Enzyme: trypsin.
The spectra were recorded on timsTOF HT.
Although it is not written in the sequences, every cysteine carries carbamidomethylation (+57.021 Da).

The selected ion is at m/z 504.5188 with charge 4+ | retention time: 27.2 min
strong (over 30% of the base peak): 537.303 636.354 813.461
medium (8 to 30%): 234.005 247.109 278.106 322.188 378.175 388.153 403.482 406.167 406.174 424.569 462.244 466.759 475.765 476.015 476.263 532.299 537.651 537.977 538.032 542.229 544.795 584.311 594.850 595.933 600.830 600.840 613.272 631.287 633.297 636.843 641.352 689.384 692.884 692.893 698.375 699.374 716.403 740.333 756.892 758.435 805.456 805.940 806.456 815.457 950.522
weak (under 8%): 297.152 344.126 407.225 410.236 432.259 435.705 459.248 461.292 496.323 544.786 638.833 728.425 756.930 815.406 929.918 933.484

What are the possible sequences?
QNYPGAIAIHHPNVAEKR [confident, 99%]

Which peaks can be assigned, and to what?
ion	m/z
y3	432.26
y6	716.40
y7	813.46
y8	950.52
y8++	475.77
y10++	600.83
y11++	636.35
y11+++	424.57
y12++	692.89
y13++	728.43
y14++	756.93
y15++	805.46
y15+++	537.30
b3	406.17
b6	631.29
b8	815.41
b14++	756.89
y6-NH3	699.37
y8-NH3	933.48
y8-H2O++	466.76
b5-H2O	542.23
b6-H2O	613.27
a3	378.18
int(AIH)	322.19
int(AIHH)	459.25

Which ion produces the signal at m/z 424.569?
The peak at m/z 424.569 comes from y11+++, that is, the last 11 residues (AIHHPNVAEKR), charge 3+.

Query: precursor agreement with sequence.
The calculated m/z equals 504.5197; accordingly, the error equals -1.8 ppm.

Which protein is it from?
Protease 1 (P15636, Achromobacter lyticus), residues 344 to 361.

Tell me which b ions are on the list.
b3, b6, b8 and b14.